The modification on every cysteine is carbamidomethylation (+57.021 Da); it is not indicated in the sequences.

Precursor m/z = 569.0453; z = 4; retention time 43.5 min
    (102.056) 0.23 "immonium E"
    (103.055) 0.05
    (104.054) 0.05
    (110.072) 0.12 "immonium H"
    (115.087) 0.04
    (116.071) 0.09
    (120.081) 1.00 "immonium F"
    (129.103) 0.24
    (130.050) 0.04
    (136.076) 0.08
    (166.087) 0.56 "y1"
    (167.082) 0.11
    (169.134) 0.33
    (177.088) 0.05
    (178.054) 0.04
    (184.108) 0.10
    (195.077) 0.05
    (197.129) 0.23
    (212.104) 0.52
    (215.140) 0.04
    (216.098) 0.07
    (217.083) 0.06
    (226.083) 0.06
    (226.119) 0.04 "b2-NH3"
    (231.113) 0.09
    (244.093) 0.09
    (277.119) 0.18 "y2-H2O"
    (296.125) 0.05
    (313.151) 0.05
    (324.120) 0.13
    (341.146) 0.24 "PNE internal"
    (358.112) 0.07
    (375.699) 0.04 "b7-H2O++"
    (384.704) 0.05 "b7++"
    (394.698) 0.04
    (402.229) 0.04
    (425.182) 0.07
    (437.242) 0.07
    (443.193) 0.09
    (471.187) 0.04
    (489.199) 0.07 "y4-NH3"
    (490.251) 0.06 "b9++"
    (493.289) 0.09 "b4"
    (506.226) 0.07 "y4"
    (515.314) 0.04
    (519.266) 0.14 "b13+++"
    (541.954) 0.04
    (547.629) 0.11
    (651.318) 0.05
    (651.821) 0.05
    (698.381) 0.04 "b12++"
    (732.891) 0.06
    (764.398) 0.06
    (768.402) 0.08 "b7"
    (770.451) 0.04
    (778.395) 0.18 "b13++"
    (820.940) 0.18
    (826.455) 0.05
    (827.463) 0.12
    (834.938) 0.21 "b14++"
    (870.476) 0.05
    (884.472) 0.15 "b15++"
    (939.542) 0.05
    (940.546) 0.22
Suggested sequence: KNLHSTSPNFIRCIVPNEF
Posterior probability: 90%
Mass error: +4.3 ppm
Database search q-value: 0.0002
Measured neutral mass: 2272.152 Da
Residues the ladder does not order: K1-H4, S5-S7, P8-N9, F10-R12, P16-E18

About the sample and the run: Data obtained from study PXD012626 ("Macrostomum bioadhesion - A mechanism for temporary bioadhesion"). Organism: Macrostomum lignano. Conditions of this sample: strain: DV1; material: tail tissue; extract: deglycosylated. Proteins were proteolysed with Lys-N. Instrument = Q Exactive; fragmentation = HCD.